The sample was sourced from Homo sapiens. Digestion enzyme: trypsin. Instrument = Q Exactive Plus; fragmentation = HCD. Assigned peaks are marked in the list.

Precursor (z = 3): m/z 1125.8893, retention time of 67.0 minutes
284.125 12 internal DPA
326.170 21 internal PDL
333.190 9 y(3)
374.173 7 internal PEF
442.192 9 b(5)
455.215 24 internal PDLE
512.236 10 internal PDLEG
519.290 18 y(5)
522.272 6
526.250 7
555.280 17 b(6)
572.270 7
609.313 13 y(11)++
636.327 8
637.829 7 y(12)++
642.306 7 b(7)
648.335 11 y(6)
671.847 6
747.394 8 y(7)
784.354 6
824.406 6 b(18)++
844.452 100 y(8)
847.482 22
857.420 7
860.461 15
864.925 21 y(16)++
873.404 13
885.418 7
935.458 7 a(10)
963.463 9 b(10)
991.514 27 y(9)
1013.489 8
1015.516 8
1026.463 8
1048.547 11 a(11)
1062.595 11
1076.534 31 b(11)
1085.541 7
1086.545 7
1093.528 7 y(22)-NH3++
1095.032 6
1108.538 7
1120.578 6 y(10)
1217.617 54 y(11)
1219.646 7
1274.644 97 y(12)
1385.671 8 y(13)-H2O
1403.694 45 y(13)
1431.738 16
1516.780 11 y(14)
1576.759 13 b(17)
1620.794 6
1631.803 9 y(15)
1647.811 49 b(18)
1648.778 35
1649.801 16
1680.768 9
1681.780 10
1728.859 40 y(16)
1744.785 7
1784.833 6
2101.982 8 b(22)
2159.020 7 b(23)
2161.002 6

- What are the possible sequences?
  TDPAGLSSPHLPGTSSAAPDLEGPEFPVESVASR [0.99]

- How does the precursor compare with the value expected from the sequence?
  +5.8 ppm, based on a calculated m/z of 1125.8828.

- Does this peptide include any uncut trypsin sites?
  The peptide contains none.